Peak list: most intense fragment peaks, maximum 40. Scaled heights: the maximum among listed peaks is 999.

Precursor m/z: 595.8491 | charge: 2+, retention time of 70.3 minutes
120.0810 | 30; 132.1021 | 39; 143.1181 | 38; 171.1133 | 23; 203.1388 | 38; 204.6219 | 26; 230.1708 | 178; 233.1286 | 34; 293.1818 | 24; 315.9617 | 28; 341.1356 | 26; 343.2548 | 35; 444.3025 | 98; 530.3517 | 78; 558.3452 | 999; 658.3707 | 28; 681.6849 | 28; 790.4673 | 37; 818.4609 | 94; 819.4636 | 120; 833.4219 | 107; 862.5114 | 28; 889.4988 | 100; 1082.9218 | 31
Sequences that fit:
1. (+229.16)-LTNPYAVAL [secure]
Calculated monoisotopic mass: 1189.6910 Da
Precursor error: -6.1 ppm
Explained intensity: 78%
Bonds covered: 7 of 8
Assignments: 132.1021 -> y1, 143.1181 -> int AV-CO, 171.1133 -> int AV, 203.1388 -> y2, 230.1708 -> whole tag, 343.2548 -> b1, 444.3025 -> b2, 530.3517 -> a3, 558.3452 -> b3, 790.4673 -> a5, 818.4609 -> b5, 889.4988 -> b6

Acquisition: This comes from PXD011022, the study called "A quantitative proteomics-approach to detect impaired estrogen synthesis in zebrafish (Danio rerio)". Source species: Danio rerio. Experimental condition: material: liver; time: 21 days exposure. Digestion of the proteins employed trypsin. Spectra were acquired on Q Exactive.